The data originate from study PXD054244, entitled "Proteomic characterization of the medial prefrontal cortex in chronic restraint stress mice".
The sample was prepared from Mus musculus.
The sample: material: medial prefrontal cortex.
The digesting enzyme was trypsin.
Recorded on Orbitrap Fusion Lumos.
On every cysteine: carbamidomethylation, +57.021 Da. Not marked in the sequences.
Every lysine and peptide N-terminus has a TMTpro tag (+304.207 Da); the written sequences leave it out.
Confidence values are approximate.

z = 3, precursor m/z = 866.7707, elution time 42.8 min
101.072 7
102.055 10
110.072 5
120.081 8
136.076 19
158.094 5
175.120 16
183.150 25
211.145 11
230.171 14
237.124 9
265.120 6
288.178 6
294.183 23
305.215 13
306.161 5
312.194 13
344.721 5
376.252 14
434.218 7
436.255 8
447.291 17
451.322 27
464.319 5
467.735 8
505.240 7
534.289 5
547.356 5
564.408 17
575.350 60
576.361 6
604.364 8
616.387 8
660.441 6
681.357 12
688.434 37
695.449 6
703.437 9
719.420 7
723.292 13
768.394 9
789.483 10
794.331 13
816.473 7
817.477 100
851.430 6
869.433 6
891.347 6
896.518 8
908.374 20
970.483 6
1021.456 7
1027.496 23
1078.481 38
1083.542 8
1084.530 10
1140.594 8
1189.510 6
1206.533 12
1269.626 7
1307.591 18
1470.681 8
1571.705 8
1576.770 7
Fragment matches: 175.12: y1; 306.16: y2; 434.22: y3; 723.29: y5; 794.33: y6; 908.37: y7; 1021.46: y8; 1078.48: y9; 1206.53: y10; 1307.59: y11; 1571.71: y13; 376.25: b1; 447.29: b2; 575.35: b3; 688.43: b4; 817.48: b5; 158.09: y1-NH3; 891.35: y7-NH3; 1189.51: y10-NH3; 896.52: b6-H2O; 547.36: a3; 660.44: a4; 789.48: a5; 183.15: int(PI-CO); 211.15: int(PI); 237.12: int(TY-CO); 265.12: int(TY); 294.18: int(PIT-H2O); 312.19: int(PIT); 101.07: immonium Q; 102.06: immonium E; 136.08: immonium Y; 305.22: tag ion
Proposed peptide: AAQLEPITYTQGLNACEQMR - 0.99
Modified residues: only the fixed ones
Precursor mass error: +0.0 ppm
Matched intensity: 67%
Bond coverage: 16 of 19
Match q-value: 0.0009
Source protein: Rho-related GTP-binding protein RhoF (Rhof, Q8BYP3)
Residues: 147-166
Organism: Mus musculus
Neutral mass: 2597.290 Da
Order not shown by the fragments: P6-I7, T8-Y9, C16-E17